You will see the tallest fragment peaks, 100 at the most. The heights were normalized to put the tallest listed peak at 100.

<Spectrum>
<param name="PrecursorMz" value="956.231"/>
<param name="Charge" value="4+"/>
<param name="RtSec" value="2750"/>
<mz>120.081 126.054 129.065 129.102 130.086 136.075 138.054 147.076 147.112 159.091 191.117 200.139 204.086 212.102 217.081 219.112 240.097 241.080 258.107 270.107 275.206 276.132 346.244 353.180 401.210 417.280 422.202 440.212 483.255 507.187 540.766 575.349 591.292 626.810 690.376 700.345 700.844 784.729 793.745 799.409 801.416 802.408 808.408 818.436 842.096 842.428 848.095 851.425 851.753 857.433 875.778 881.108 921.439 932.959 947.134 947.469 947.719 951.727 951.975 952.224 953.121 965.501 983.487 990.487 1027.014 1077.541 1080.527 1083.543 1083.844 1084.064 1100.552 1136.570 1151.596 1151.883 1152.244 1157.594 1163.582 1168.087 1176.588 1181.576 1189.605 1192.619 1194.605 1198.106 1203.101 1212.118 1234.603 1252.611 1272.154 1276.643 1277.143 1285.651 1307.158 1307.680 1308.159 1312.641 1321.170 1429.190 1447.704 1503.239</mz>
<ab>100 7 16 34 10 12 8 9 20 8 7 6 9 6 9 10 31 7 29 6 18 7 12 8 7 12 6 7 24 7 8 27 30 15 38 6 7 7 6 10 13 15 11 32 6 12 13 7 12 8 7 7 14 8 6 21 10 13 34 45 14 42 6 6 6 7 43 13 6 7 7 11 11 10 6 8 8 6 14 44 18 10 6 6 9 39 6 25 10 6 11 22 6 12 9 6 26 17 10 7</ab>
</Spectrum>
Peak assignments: immonium F 120.08, y1-H2O 129.10, y1-NH3 130.09, immonium Y 136.08, y1 147.11, internal AF-CO 191.12, internal AK 200.14, internal SE 217.08, internal AF 219.11, b2-H2O 240.10, b2-NH3 241.08, b2 258.11, y2 275.21, internal FQ 276.13, y3 346.24, b3-H2O 353.18, y8-NH3(2+) 401.21, y4 417.28, b4-H2O 440.21, y9(2+) 483.26, y10(2+) 540.77, y6 575.35, y11(2+) 591.29, y12(2+) 626.81, y7 690.38, y13(2+) 700.35, y13(2+)+i 700.84, b20(3+) 784.73, b7 799.41, b21(3+) 808.41, y8 818.44, b22(3+) 857.43, b23(3+) 881.11, prec-H2O(4+) 951.73, prec-NH3(4+) 951.98, prec-NH3(4+)+i 952.22, y9 965.50, y10 1080.53, b20-NH3(2+) 1168.09, b20(2+) 1176.59, y11 1181.58, b21-H2O(2+) 1203.10, b21(2+) 1212.12, y12-H2O 1234.60, y12 1252.61, b22-H2O(2+) 1276.64, b22-NH3(2+) 1277.14, b22(2+) 1285.65, b23-NH3(2+) 1312.64, b23(2+) 1321.17, b25(2+) 1429.19, b12 1447.70, y27-H2O(2+) 1503.24
Rank 1: EQLSLLDRFTEDAKRLYGSEAFATDFQDSAAAKK (highly likely)
Mods: none; Molecular formula: C168H261N45O57; Intensity explained: 70%; Bond coverage: 16 of 33; Taxon: Homo sapiens; Measured neutral mass: 3820.895 Da; Order not shown by the fragments: E1-Q2, L3-D7, R8-D12, A13-E20, S29-A30

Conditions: The sample material stems from Homo sapiens. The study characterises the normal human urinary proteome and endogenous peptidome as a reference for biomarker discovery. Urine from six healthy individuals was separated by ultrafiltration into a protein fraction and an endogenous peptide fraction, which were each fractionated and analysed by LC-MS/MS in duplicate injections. Experimental condition: material: urine; clinical group: healthy; extract: protein fraction (ultrafiltration retentate, digested); fraction: fraction 7-9; method: LC-MS/MS, Q Exactive. Spectra were acquired by HCD fragmentation.